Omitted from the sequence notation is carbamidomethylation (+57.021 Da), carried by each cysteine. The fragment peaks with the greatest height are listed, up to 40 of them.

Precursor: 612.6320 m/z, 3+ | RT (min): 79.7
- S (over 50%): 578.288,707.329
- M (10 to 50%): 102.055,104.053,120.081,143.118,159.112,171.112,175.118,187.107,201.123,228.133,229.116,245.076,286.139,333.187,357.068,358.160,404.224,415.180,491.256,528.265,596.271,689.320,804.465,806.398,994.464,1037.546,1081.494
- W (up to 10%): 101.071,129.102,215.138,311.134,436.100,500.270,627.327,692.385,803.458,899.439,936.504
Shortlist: {"GLDELVQSGMVESSASAR": "99%"}
Elemental formula: C74H126N22O30S | Theoretical neutral mass: 1834.8731 Da | Intensity explained: 83% | Bond coverage: 15 of 17 | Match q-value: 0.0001 | Species: Marchantia polymorpha | Precursor neutral mass: 1834.874 Da
Labelled peaks:
  101.071 immonium Q
  102.055 immonium E
  104.053 immonium M
  143.118 a2+
  171.112 b2+
  175.118 y1+
  201.123 internal-LD-CO
  228.133 internal-VQ
  229.116 internal-LD
  245.076 internal-DE
  286.139 b3+
  333.187 y3+
  358.160 internal-LDE
  404.224 y4+
  415.180 b4+
  491.256 y5+
  500.270 a5+
  528.265 b5+
  578.288 y6+
  596.271 y12-H2O++
  627.327 b6+
  689.320 y7-H2O+
  707.329 y7+
  806.398 y8+
  899.439 b9+
  994.464 y10+
  1081.494 y11+

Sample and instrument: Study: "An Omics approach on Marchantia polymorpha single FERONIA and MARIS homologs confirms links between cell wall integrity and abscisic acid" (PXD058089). Sample organism: Marchantia polymorpha. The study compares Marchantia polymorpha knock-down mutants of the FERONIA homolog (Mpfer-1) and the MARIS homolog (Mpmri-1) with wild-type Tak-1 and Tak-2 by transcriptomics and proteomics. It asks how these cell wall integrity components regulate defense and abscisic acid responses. Peptides were produced with trypsin as the protease. These are HCD spectra acquired on Q Exactive Plus.